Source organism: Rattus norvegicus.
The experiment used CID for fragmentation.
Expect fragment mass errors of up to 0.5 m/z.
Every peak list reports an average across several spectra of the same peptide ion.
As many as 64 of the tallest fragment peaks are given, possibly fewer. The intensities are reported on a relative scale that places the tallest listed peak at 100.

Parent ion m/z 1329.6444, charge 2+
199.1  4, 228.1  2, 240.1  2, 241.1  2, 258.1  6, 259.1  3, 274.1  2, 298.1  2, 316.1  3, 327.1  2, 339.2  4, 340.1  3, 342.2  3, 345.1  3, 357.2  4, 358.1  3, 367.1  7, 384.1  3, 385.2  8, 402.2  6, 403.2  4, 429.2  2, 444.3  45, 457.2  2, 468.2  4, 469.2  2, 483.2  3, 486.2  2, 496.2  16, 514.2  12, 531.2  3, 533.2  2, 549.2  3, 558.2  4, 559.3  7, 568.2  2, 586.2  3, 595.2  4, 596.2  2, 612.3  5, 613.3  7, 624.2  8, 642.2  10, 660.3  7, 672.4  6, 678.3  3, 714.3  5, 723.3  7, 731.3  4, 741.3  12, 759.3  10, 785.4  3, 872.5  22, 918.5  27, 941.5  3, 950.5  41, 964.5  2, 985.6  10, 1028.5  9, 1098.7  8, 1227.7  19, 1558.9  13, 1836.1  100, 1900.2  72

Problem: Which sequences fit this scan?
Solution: EEGSEQVPPM[Oxidation]SEDELISIIDGVLR, probability 98%

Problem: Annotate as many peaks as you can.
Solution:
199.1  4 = unassigned, 228.1  2 = unassigned, 240.1  2 = unassigned, 241.1  2 = unassigned, 258.1  6 = unassigned, 259.1  3 = b(2), 274.1  2 = unassigned, 298.1  2 = b(3)-H2O, 316.1  3 = b(3), 327.1  2 = unassigned, 339.2  4 = unassigned, 340.1  3 = unassigned, 342.2  3 = unassigned, 345.1  3 = unassigned, 357.2  4 = unassigned, 358.1  3 = unassigned, 367.1  7 = unassigned, 384.1  3 = unassigned, 385.2  8 = b(4)-H2O, 402.2  6 = unassigned, 403.2  4 = b(4), 429.2  2 = unassigned, 444.3  45 = y(4), 457.2  2 = unassigned, 468.2  4 = unassigned, 469.2  2 = unassigned, 483.2  3 = unassigned, 486.2  2 = unassigned, 496.2  16 = unassigned, 514.2  12 = b(5)-H2O, 531.2  3 = unassigned, 533.2  2 = unassigned, 549.2  3 = unassigned, 558.2  4 = unassigned, 559.3  7 = y(5), 568.2  2 = unassigned, 586.2  3 = unassigned, 595.2  4 = unassigned, 596.2  2 = unassigned, 612.3  5 = unassigned, 613.3  7 = unassigned, 624.2  8 = unassigned, 642.2  10 = b(6)-H2O, 660.3  7 = b(6), 672.4  6 = y(6), 678.3  3 = unassigned, 714.3  5 = unassigned, 723.3  7 = unassigned, 731.3  4 = a(7), 741.3  12 = b(7)-H2O, 759.3  10 = b(7), 785.4  3 = y(7), 872.5  22 = y(8), 918.5  27 = unassigned, 941.5  3 = y(17)-H2O++, 950.5  41 = y(17)++, 964.5  2 = unassigned, 985.6  10 = y(9), 1028.5  9 = unassigned, 1098.7  8 = y(10), 1227.7  19 = y(11), 1558.9  13 = y(14), 1836.1  100 = unassigned, 1900.2  72 = y(17)

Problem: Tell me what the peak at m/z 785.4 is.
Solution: m/z 785.4 is identified as y(7), representing the last 7 residues (IIDGVLR), charge 1+.

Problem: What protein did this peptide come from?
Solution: Multiple coagulation factor deficiency protein 2 homolog (Mcfd2, Q8K5B3), residues 102 to 125.